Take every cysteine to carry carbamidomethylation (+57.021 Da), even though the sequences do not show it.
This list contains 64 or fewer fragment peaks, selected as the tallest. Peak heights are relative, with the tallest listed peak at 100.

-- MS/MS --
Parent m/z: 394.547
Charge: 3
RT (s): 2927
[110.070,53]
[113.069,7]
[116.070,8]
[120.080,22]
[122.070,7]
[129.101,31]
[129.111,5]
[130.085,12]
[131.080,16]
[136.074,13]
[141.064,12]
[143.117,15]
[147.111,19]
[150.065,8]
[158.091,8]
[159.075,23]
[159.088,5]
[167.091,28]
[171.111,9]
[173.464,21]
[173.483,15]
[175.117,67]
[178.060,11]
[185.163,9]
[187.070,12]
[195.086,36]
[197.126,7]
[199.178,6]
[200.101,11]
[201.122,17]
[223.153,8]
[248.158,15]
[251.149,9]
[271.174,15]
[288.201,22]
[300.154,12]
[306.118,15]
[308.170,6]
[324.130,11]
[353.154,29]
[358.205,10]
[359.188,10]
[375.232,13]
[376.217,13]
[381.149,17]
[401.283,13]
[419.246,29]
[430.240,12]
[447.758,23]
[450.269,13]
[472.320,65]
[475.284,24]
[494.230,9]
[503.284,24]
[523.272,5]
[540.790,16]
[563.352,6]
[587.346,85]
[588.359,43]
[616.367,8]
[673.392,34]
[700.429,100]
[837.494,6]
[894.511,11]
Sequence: TGEGHLDALLR
How sure: near certain
Not ruled out: none
Modifications: none
Theoretical neutral mass: 1180.6200 Da
Intensity explained: 58%
Bonds covered: 10 of 10
Observed mass: 1180.619 Da
Stretches of unproven order: none
Peaks accounted for:
* 110.070 = imm H
* 129.111 = imm R
* 131.080 = a2
* 141.064 = b2-H2O
* 158.091 = y1-NH3
* 159.075 = b2
* 167.091 = internal GH-CO
* 175.117 = y1
* 187.070 = internal GE
* 195.086 = internal GH
* 223.153 = internal HL-CO
* 251.149 = internal HL
* 271.174 = y2-NH3
* 288.201 = y2
* 300.154 = internal LDA
* 306.118 = internal EGH-H2O
* 308.170 = internal GHL
* 324.130 = internal EGH
* 381.149 = internal GEGH
* 401.283 = y3
* 419.246 = y7++
* 447.758 = y8++
* 472.320 = y4
* 540.790 = y10++
* 587.346 = y5
* 700.429 = y6
* 837.494 = y7
* 894.511 = y8

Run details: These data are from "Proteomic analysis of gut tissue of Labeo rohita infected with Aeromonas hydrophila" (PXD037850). Organism: Labeo rohita. Sample details: material: intestine tissue; treatment: vehicle (PBS injection); time: 48 hours post infection. Enzyme: trypsin. Fragmentation was carried out by HCD, with Orbitrap Fusion as the instrument.